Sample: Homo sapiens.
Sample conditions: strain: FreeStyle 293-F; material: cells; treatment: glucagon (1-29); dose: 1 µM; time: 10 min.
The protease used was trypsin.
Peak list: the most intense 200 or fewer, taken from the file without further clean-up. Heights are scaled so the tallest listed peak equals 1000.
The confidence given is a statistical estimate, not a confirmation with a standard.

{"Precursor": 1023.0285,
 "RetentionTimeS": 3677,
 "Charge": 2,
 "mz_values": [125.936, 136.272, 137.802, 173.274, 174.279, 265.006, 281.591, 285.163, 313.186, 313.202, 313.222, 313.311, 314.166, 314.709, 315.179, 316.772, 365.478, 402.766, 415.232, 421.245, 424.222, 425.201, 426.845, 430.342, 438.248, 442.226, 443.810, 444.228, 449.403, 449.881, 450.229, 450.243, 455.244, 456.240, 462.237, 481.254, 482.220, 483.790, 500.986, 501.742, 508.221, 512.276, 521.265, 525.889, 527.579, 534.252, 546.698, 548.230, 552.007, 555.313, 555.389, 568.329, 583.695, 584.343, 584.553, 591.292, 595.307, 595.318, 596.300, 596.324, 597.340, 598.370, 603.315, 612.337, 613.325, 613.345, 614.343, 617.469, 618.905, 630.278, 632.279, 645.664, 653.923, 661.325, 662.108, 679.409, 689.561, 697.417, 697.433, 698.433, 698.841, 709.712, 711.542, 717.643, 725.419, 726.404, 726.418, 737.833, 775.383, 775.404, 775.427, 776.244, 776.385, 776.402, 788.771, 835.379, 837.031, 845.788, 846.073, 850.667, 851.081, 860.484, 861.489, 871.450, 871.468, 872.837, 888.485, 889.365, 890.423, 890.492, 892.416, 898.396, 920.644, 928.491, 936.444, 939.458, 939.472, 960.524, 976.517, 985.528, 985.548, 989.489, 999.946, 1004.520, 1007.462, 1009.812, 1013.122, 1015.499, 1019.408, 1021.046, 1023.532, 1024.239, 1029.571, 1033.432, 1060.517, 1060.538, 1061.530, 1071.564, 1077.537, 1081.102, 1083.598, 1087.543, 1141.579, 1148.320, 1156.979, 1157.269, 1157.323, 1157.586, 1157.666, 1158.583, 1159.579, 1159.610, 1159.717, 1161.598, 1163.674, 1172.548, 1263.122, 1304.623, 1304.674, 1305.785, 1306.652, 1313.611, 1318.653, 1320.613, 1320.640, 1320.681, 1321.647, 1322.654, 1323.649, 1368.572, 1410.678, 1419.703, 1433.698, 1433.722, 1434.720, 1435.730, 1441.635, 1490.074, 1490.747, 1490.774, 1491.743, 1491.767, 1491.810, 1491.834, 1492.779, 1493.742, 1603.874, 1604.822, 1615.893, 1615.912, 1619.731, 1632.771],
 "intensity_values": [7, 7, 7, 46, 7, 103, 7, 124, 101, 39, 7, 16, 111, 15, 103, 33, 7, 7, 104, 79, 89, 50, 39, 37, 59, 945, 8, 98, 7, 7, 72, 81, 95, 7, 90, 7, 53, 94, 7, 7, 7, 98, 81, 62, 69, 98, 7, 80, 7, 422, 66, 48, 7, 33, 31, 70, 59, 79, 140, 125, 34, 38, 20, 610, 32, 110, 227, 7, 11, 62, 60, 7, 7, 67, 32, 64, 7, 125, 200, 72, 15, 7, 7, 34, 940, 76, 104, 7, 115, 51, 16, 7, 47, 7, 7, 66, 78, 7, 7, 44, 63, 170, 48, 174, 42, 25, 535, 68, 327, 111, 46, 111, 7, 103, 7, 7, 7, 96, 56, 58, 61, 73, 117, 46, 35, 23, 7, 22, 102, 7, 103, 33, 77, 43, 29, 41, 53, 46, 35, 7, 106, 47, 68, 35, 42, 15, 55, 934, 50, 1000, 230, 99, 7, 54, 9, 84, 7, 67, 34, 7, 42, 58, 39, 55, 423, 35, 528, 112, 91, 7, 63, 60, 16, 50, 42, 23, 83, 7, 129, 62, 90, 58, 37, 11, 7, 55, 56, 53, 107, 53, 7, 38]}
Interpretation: [+57.0215]-AIAELGIYPAVDPLDSTSR (prob. 75%)
Observed mass: 2044.042 Da
Matched peaks: b3 = 313.186; b4-H2O = 424.222; b4 = 442.226; y4 = 450.229; y5-NH3 = 548.230; b5 = 555.313; a6 = 584.343; b6 = 612.337; b6 isotope = 613.345; y6-NH3 = 661.325; b7 = 725.419; b7 isotope = 726.418; y7 = 775.404; a8 = 860.484; a8 isotope = 861.489; b8 = 888.485; y8 = 890.423; b9 = 985.528; y9 = 989.489; y10 = 1060.538; y11 = 1157.586; y11 isotope = 1158.583; y11 2nd isotope = 1159.579; y12 = 1320.640; y12 isotope = 1321.647; y12 2nd isotope = 1322.654; y12 3rd isotope = 1323.649; y13 = 1433.722; y13 isotope = 1434.720; y13 2nd isotope = 1435.730; y14 = 1490.747; y14 isotope = 1491.743